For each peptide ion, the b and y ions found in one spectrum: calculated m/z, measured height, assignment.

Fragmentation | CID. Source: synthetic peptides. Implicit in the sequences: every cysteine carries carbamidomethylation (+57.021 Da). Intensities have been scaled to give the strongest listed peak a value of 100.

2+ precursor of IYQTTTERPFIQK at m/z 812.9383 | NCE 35
x=275.171 y=10 [y2]
x=277.155 y=8 [b2]
x=388.255 y=11 [y3]
x=394.742 y=1 [y6^2+]
x=405.213 y=12 [b3]
x=459.264 y=1 [y7^2+]
x=497.254 y=2 [b8^2+]
x=506.261 y=8 [b4]
x=509.788 y=2 [y8^2+]
x=535.324 y=4 [y4]
x=545.780 y=3 [b9^2+]
x=560.311 y=3 [y9^2+]
x=607.309 y=5 [b5]
x=610.835 y=16 [y10^2+]
x=619.314 y=5 [b10^2+]
x=632.377 y=66 [y5]
x=674.865 y=77 [y11^2+]
x=675.856 y=11 [b11^2+]
x=708.356 y=4 [b6]
x=739.886 y=10 [b12^2+]
x=756.396 y=87 [y12^2+]
x=788.478 y=74 [y6]
x=837.399 y=4 [b7]
x=917.520 y=35 [y7]
x=993.500 y=100 [b8]
x=1018.568 y=68 [y8]
x=1090.553 y=2 [b9]
x=1119.616 y=61 [y9]
x=1220.663 y=81 [y10]
x=1237.621 y=26 [b10]
x=1348.722 y=25 [y11]
x=1350.705 y=76 [b11]
x=1478.764 y=42 [b12]
x=1511.785 y=1 [y12]

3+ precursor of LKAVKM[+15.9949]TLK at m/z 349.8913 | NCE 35
x=130.602 y=5 [y2^2+]
x=147.113 y=4 [y1]
x=242.186 y=8 [b2]
x=254.644 y=2 [y4^2+]
x=270.697 y=3 [b5^2+]
x=318.691 y=3 [y5^2+]
x=344.215 y=13 [b6^2+]
x=361.245 y=2 [y3]
x=368.225 y=4 [y6^2+]
x=394.739 y=3 [b7^2+]
x=403.744 y=100 [y7^2+]
x=412.292 y=3 [b4]
x=451.281 y=6 [b8^2+]
x=467.791 y=29 [y8^2+]
x=508.280 y=5 [y4]
x=540.387 y=2 [b5]
x=636.375 y=4 [y5]

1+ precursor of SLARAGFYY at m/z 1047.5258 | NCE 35
x=345.145 y=8 [y2]
x=428.262 y=47 [b4]
x=492.213 y=2 [y3]
x=499.299 y=8 [b5]
x=556.320 y=12 [b6]
x=620.271 y=5 [y5]
x=703.389 y=31 [b7]
x=776.373 y=20 [y6]
x=847.410 y=24 [y7]
x=866.452 y=100 [b8]
x=960.494 y=6 [y8]

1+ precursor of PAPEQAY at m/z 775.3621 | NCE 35
x=381.177 y=4 [y3]
x=395.193 y=5 [b4]
x=523.251 y=10 [b5]
x=594.288 y=33 [b6]
x=607.272 y=100 [y5]
x=678.309 y=4 [y6]

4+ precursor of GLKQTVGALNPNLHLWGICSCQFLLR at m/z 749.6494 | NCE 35
x=274.681 y=1 [y4^2+]
x=288.203 y=12 [y2]
x=299.208 y=2 [b3]
x=314.195 y=2 [b6^2+]
x=338.711 y=1 [y5^2+]
x=378.224 y=4 [b8^2+]
x=401.287 y=13 [y3]
x=418.726 y=4 [y6^2+]
x=434.766 y=9 [b9^2+]
x=462.242 y=4 [y7^2+]
x=491.788 y=14 [b10^2+]
x=519.635 y=1 [b15^3+]
x=528.314 y=1 [b5]
x=540.314 y=4 [b11^2+]
x=542.257 y=36 [y8^2+]
x=548.355 y=24 [y4]
x=563.950 y=3 [y13^3+]
x=581.662 y=5 [b16^3+]
x=598.799 y=8 [y9^2+]
x=600.669 y=12 [b17^3+]
x=601.645 y=6 [y14^3+]
x=627.382 y=19 [b6]
x=638.363 y=18 [b18^3+]
x=639.659 y=8 [y15^3+]
x=653.878 y=6 [b13^2+]
x=672.010 y=27 [y16^3+]
x=676.414 y=27 [y5]
x=684.404 y=11 [b7]
x=691.707 y=21 [b19^3+]
x=710.024 y=17 [y17^3+]
x=720.350 y=11 [y11^2+]
x=722.407 y=58 [b14^2+]
x=755.441 y=6 [b8]
x=771.398 y=1 [y19^3+]
x=774.061 y=12 [b21^3+]
x=776.892 y=2 [y12^2+]
x=778.949 y=3 [b15^2+]
x=790.405 y=10 [y20^3+]
x=816.747 y=11 [b22^3+]
x=823.428 y=4 [y21^3+]
x=836.445 y=16 [y6]
x=845.421 y=7 [y13^2+]
x=857.110 y=8 [y22^3+]
x=865.770 y=45 [b23^3+]
x=868.525 y=33 [b9]
x=871.989 y=27 [b16^2+]
x=899.797 y=5 [y23^3+]
x=900.499 y=58 [b17^2+]
x=901.963 y=26 [y14^2+]
x=903.465 y=40 [b24^3+]
x=923.477 y=48 [y7]
x=941.160 y=63 [b25^3+]
x=942.495 y=19 [y24^3+]
x=957.041 y=72 [b18^2+]
x=958.985 y=8 [y15^2+]
x=980.190 y=4 [y25^3+]
x=982.568 y=9 [b10]
x=1007.511 y=100 [y16^2+]
x=1037.057 y=18 [b19^2+]
x=1064.533 y=36 [y17^2+]
x=1079.621 y=2 [b11]
x=1080.573 y=7 [b20^2+]
x=1083.507 y=22 [y8]
x=1121.075 y=4 [y18^2+]
x=1156.593 y=2 [y19^2+]
x=1160.588 y=7 [b21^2+]
x=1185.104 y=5 [y20^2+]
x=1224.617 y=3 [b22^2+]
x=1234.638 y=2 [y21^2+]
x=1253.613 y=3 [y10]
x=1298.152 y=1 [b23^2+]
x=1354.694 y=2 [b24^2+]

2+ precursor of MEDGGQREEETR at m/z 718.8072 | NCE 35
x=261.090 y=3 [b2]
x=276.167 y=20 [y2]
x=387.664 y=2 [b7^2+]
x=405.209 y=8 [y3]
x=502.741 y=1 [y8^2+]
x=516.706 y=1 [b9^2+]
x=531.252 y=100 [y9^2+]
x=534.252 y=9 [y4]
x=588.766 y=27 [y10^2+]
x=653.287 y=3 [y11^2+]
x=663.294 y=7 [y5]
x=903.362 y=7 [b8]
x=1004.476 y=1 [y8]
x=1032.405 y=7 [b9]
x=1161.448 y=17 [b10]
x=1262.495 y=2 [b11]

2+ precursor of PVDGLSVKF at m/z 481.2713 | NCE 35
x=166.086 y=11 [y1]
x=197.128 y=24 [b2]
x=294.181 y=13 [y2]
x=312.155 y=17 [b3]
x=369.177 y=3 [b4]
x=383.211 y=1 [y7^2+]
x=393.250 y=3 [y3]
x=398.732 y=11 [b8^2+]
x=432.745 y=3 [y8^2+]
x=482.261 y=1 [b5]
x=569.293 y=3 [b6]
x=593.366 y=3 [y5]
x=650.387 y=34 [y6]
x=668.361 y=18 [b7]
x=765.414 y=100 [y7]
x=796.456 y=14 [b8]
x=864.483 y=11 [y8]

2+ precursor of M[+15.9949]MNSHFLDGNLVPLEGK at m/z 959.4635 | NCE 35
x=333.177 y=2 [y3]
x=446.261 y=2 [y4]
x=480.158 y=2 [b4]
x=525.213 y=7 [b9^2+]
x=543.314 y=87 [y5]
x=582.234 y=2 [b10^2+]
x=617.217 y=4 [b5]
x=638.776 y=2 [b11^2+]
x=642.382 y=8 [y6]
x=688.310 y=1 [b12^2+]
x=719.888 y=4 [y13^2+]
x=736.837 y=2 [b13^2+]
x=755.466 y=3 [y7]
x=763.404 y=1 [y14^2+]
x=764.285 y=7 [b6]
x=793.379 y=1 [b14^2+]
x=820.426 y=5 [y15^2+]
x=857.900 y=1 [b15^2+]
x=869.509 y=3 [y8]
x=877.370 y=7 [b7]
x=885.946 y=2 [y16^2+]
x=886.411 y=2 [b16^2+]
x=926.531 y=30 [y9]
x=992.396 y=23 [b8]
x=1041.557 y=8 [y10]
x=1049.418 y=2 [b9]
x=1154.642 y=10 [y11]
x=1163.461 y=3 [b10]
x=1276.545 y=16 [b11]
x=1301.710 y=10 [y12]
x=1375.613 y=100 [b12]
x=1438.769 y=3 [y13]
x=1525.801 y=3 [y14]
x=1585.750 y=3 [b14]
x=1714.793 y=4 [b15]

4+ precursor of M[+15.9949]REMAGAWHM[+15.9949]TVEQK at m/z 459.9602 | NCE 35
x=275.171 y=9 [y2]
x=282.617 y=16 [b4^2+]
x=304.144 y=17 [b2]
x=318.136 y=22 [b5^2+]
x=346.646 y=14 [b6^2+]
x=358.839 y=6 [y8^3+]
x=362.825 y=6 [b9^3+]
x=376.186 y=6 [y6^2+]
x=382.165 y=13 [b7^2+]
x=382.518 y=7 [y9^3+]
x=401.526 y=6 [y10^3+]
x=404.214 y=6 [y3]
x=411.837 y=6 [b10^3+]
x=425.205 y=10 [y11^3+]
x=433.186 y=10 [b3]
x=445.519 y=14 [b11^3+]
x=468.885 y=3 [y12^3+]
x=475.205 y=3 [b8^2+]
x=478.542 y=1 [b12^3+]
x=503.282 y=1 [y4]
x=511.899 y=3 [y13^3+]
x=521.556 y=4 [b13^3+]
x=537.755 y=33 [y8^2+]
x=543.734 y=6 [b9^2+]
x=564.227 y=23 [b4]
x=573.274 y=52 [y9^2+]
x=601.785 y=100 [y10^2+]
x=604.330 y=6 [y5]
x=617.252 y=4 [b10^2+]
x=635.264 y=10 [b5]
x=637.303 y=45 [y11^2+]
x=667.776 y=6 [b11^2+]
x=692.285 y=3 [b6]
x=717.310 y=9 [b12^2+]
x=751.365 y=4 [y6]
x=781.831 y=1 [b13^2+]

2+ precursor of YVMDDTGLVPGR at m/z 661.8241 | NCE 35
x=263.139 y=8 [b2]
x=329.193 y=100 [y3]
x=394.180 y=2 [b3]
x=428.262 y=35 [y4]
x=509.206 y=5 [b4]
x=530.758 y=13 [y10^2+]
x=541.346 y=14 [y5]
x=580.292 y=3 [y11^2+]
x=598.367 y=18 [y6]
x=624.233 y=11 [b5]
x=699.415 y=9 [y7]
x=725.281 y=7 [b6]
x=782.303 y=4 [b7]
x=814.442 y=8 [y8]
x=895.387 y=24 [b8]
x=929.469 y=13 [y9]
x=994.455 y=88 [b9]
x=1060.509 y=34 [y10]
x=1148.529 y=1 [b11]